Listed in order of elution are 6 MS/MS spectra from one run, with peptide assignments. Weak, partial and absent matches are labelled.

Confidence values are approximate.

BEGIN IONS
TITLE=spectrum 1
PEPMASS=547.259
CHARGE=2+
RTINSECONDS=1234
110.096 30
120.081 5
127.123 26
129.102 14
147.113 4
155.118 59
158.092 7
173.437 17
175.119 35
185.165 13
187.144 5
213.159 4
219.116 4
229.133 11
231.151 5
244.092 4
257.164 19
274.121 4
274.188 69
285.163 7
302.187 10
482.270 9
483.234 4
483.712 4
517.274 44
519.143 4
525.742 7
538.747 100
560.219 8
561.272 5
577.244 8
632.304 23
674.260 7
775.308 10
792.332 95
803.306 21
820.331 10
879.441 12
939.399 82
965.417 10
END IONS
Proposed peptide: [+26.0157]-KFC[+57.0215]DNEVR 90%
Modifications: an acetaldehyde adduct on the N-terminus and carbamidomethylation on C3
Source protein: Acyl-CoA dehydrogenase, C-terminal domain protein (acdA, D5REL3)
Measured neutral mass: 1092.503 Da
Fragment ions: 538.747 [p-NH3²⁺], 792.332 [y6], 939.399 [y7], 274.188 [y2], 155.118 [b1], 517.274 [y4], 175.119 [y1], 127.123 [a1], 632.304 [y5], 803.306 [b6-NH3], 257.164 [y2-NH3], 820.331 [b6], 302.187 [b2], 775.308 [y6-NH3], 560.219 [b4-NH3], 577.244 [b4], 158.092 [y1-NH3], 674.260 [b5-NH3], 285.163 [b2-NH3], 120.081 [imm F], 244.092 [internal NE]

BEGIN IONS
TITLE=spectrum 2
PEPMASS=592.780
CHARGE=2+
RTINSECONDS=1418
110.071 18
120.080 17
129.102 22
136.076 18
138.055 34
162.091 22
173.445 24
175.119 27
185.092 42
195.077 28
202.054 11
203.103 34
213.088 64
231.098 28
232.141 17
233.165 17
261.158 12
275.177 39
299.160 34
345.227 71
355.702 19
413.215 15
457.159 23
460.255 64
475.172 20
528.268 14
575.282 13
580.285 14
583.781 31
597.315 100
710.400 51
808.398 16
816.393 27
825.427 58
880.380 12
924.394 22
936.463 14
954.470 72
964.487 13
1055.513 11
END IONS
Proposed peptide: [+42.0106]-STEDLHDLGR 90%
Modifications: acetylation on the N-terminus
Chemical formula: C48H77N15O20
Source protein: N-acetyl sugar amidotransferase (HMPREF0397_1941, D5RFF6)
Measured neutral mass: 1183.545 Da
Fragment ions: 597.315 [y5], 954.470 [y8], 345.227 [y3], 460.255 [y4], 213.088 [b2-H2O], 825.427 [y7], 710.400 [y6], 299.160 [y5²⁺], 203.103 [a2], 583.781 [p-H2O²⁺], 231.098 [b2], 175.119 [y1], 457.159 [b4-H2O], 475.172 [b4], 355.702 [y6²⁺], 110.071 [imm H], 232.141 [y2], 808.398 [y7-NH3], 413.215 [y7²⁺], 580.285 [y5-NH3], 936.463 [y8-H2O], 528.268 [y9²⁺], 1055.513 [y9]

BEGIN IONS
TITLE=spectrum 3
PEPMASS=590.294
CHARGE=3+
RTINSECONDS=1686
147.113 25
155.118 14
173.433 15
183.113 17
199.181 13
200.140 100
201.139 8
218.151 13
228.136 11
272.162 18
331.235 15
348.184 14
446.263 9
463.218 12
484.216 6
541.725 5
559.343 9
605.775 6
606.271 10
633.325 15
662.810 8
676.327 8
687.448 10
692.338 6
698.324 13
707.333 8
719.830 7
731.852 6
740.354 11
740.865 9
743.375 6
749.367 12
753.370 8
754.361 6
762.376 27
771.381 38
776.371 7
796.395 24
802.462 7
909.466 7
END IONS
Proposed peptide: NIGTSLVEDDKLDLAK + a calcium ion in place of two protons (+37.947 Da) (site open) 90%
Source protein: Phosphoglycerate kinase (pgk, Q8RFN7)
Measured neutral mass: 1767.860 Da
Fragment ions: 200.140 [a2], 771.381 [y14²⁺], 762.376 [y14-H2O²⁺], 147.113 [y1], 272.162 [internal IGT], 331.235 [y3], 218.151 [y2], 228.136 [b2], 687.448 [y6], 559.343 [y5], 446.263 [y4], 802.462 [y7], 719.830 [b13²⁺], 776.371 [b14²⁺], 692.338 [y12²⁺], 605.775 [b11²⁺]

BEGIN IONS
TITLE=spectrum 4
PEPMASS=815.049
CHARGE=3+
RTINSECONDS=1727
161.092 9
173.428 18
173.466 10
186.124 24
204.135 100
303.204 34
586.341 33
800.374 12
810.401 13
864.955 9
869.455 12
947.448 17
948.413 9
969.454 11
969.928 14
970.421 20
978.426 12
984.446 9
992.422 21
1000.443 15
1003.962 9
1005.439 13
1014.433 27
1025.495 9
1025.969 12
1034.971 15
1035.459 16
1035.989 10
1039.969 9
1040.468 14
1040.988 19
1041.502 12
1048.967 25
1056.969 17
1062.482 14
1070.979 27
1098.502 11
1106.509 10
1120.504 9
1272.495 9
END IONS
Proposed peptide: no peptide assigned
Measured neutral mass: 2442.125 Da

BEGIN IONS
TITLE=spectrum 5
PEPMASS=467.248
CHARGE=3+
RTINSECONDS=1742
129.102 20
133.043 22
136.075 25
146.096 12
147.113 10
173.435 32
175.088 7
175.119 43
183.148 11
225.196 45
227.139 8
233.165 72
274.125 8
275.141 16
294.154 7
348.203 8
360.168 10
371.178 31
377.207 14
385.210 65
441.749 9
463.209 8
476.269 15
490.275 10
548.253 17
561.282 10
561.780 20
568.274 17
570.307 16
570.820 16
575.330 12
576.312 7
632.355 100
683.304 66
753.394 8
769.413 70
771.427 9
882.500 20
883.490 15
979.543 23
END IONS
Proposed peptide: FIC[+57.0215]PLHGVVW[+15.9949]R 75%; something unlisted 25%
Measured neutral mass: 1398.722 Da
Fragment ions: 632.355 [y5], 233.165 [a2], 769.413 [y6], 385.210 [y6²⁺], 175.119 [y1], 371.178 [internal IC[+57.0215]P], 979.543 [y8], 133.043 [imm C(cam)], 561.780 [y9-NH3²⁺], 882.500 [y7], 476.269 [y3], 575.330 [y4], 360.168 [y2-NH3], 490.275 [y8²⁺], 441.749 [y7²⁺], 274.125 [internal IC[+57.0215]], 348.203 [internal PLH], 294.154 [internal HGV]

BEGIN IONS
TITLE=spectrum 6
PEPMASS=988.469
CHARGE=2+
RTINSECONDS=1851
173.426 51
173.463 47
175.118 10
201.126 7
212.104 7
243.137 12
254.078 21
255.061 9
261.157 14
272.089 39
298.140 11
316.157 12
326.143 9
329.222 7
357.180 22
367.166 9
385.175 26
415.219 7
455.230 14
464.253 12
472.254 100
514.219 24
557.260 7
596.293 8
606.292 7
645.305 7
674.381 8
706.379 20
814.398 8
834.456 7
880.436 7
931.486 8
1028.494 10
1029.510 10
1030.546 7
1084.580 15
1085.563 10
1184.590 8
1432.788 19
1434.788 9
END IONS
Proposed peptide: [+42.0106]-NDIEFSTVDVDNIPNNK 35%; something unlisted 65%
Measured neutral mass: 1974.923 Da
Fragment ions: 472.254 [y4], 272.089 [b2], 385.175 [b3], 514.219 [b4], 357.180 [a3], 254.078 [b2-H2O], 455.230 [y4-NH3], 261.157 [y2], 243.137 [internal IE], 1028.494 [y9], 367.166 [b3-H2O], 255.061 [b2-NH3], 814.398 [y7], 212.104 [internal PN], 415.219 [internal TVDV], 606.292 [y11-NH3²⁺], 201.126 [internal TV]

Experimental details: Material from Fusobacterium nucleatum subsp. nucleatum ATCC 23726 was analysed. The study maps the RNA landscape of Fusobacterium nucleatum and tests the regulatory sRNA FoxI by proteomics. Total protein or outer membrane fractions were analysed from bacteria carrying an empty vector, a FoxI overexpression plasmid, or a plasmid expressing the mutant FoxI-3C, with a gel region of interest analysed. Proteins alkylated, acetone precipitated and trypsin digested; peptides desalted and analysed by nano LC-MS/MS on an Orbitrap Fusion with PicoView ion source. Sample details: strain: ATCC 23726. Enzyme: trypsin. Spectra were recorded on Orbitrap Fusion using HCD fragmentation.